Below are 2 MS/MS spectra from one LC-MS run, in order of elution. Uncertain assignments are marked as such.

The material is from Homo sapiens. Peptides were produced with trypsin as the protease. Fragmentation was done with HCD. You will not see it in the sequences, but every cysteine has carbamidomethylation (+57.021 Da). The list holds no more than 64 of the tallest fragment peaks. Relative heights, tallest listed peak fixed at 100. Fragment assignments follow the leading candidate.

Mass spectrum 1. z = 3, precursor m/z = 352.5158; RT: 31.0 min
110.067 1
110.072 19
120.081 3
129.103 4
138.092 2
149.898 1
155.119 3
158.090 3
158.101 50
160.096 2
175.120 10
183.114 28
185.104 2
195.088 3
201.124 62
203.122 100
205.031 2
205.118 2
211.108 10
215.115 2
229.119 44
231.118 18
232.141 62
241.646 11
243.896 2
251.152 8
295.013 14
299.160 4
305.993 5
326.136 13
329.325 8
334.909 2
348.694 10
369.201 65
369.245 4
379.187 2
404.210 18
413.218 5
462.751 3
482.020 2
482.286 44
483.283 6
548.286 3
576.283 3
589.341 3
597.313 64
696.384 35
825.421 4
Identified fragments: 175.120 y(1), 232.141 y(2), 369.201 y(3), 185.104 y(3)²⁺, 482.286 y(4), 241.646 y(4)²⁺, 597.313 y(5), 299.160 y(5)²⁺, 696.384 y(6), 348.694 y(6)²⁺, 825.421 y(7), 413.218 y(7)²⁺, 462.751 y(8)²⁺, 231.118 b(2), 215.115 y(2)-NH3, 404.210 y(7)-H2O²⁺, 203.122 a(2), 195.088 internal-HG, 201.124 internal-VE-CO, 211.108 internal-VE-H2O, 229.119 internal-VE, 251.152 internal-LH, 110.072 immonium H
Match: MVEVDLHGR
Match confidence: 99%

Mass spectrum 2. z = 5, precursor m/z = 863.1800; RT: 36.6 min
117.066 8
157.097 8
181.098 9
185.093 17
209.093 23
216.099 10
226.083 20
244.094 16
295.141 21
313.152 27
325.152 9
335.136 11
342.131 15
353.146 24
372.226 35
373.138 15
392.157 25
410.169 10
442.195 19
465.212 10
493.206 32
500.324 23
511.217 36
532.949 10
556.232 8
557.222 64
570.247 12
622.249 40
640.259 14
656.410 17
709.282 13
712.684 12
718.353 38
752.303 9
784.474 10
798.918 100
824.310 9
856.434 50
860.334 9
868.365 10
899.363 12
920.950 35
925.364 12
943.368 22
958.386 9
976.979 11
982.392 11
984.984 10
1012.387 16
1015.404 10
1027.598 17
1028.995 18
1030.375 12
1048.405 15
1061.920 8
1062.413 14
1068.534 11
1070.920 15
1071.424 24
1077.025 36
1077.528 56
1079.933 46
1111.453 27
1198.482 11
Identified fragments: 372.226 y(3), 500.324 y(4), 656.410 y(6), 784.474 y(7), 1027.598 y(10), 798.918 y(15)²⁺, 532.949 y(15)³⁺, 856.434 y(16)²⁺, 920.950 y(17)²⁺, 1028.995 y(19)²⁺, 1077.528 y(20)²⁺, 860.334 b(9), 1048.405 b(11), 958.386 b(18)²⁺, 1015.404 b(19)²⁺, 1079.933 b(20)²⁺, 976.979 y(18)-NH3²⁺, 209.093 b(2)-H2O, 353.146 b(4)-H2O, 410.169 b(5)-H2O, 511.217 b(6)-H2O, 640.259 b(7)-H2O, 943.368 b(10)-H2O, 1070.920 b(20)-H2O²⁺, 1071.424 b(20)-NH3²⁺, 157.097 internal-GV, 185.093 internal-SP, 216.099 internal-EN-CO, 226.083 internal-EN-H2O, 244.094 internal-EN, 342.131 internal-EDP, 373.138 internal-ENE, 570.247 internal-PEDLD
Match: EPGSGTESDTSPDFHNQENEPSQ[Deamidated]EDPEDLDGSVQGVKPQK
Match confidence: 40%
Not ruled out: EPGSGTESDTSPDFHNQENEPSQEDPEDLDGSVQGVKPQK as its M+1 isotope, probability 20%; EPGSGTESDTSPDFHNQEN[Deamidated]EPSQEDPEDLDGSVQGVKPQK, probability 15%; EPGSGTESDTSPDFHN[Deamidated]QENEPSQEDPEDLDGSVQGVKPQK, probability 5%; anything else, probability 20%